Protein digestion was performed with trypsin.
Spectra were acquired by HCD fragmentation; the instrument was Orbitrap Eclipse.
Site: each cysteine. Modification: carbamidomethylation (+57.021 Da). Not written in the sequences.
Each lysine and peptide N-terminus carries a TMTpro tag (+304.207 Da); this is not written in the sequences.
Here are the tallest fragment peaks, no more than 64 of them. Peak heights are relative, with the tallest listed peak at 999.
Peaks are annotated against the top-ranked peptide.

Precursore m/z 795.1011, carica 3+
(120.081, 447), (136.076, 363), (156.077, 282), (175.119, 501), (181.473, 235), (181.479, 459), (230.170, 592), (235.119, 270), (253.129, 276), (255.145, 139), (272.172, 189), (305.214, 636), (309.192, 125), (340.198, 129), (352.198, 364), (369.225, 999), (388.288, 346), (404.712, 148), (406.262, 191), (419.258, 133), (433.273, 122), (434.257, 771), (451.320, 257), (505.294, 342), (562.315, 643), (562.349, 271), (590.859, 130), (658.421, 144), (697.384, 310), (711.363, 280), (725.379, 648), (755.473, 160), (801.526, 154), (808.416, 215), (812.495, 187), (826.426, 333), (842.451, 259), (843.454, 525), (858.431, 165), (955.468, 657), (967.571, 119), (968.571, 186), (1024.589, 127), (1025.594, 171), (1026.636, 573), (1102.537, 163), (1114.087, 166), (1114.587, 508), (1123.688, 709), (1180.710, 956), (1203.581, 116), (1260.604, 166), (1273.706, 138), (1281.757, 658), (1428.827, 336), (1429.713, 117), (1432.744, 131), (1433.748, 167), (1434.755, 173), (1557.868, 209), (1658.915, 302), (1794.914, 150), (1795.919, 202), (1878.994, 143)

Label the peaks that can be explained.
369.225 [y3]; 1180.710 [y8]; 434.257 [b1]; 1123.688 [y7]; 1281.757 [y9]; 955.468 [b6]; 725.379 [b4]; 562.315 [b3]; 305.214 [whole tag]; 1026.636 [y6]; 175.119 [y1]; 120.081 [imm. F]; 352.198 [y3-NH3]; 136.076 [imm. Y]; 505.294 [b2]; 1428.827 [y10]; 826.426 [b5]; 697.384 [a4]; 1658.915 [y12]; 562.349 [y7²⁺]; 808.416 [b5-H2O]; 1557.868 [y11]; 406.262 [a1]; 272.172 [y2]; 1260.604 [b9]; 1102.537 [b7]; 755.473 [internal-PPQK]; 801.526 [y4]; 658.421 [internal-PQK]; 1878.994 [y14]; 255.145 [y2-NH3]; 590.859 [y8²⁺]; 1203.581 [b8]

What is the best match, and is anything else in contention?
{"EAGYTEFTGPPQKPPR": 0.99}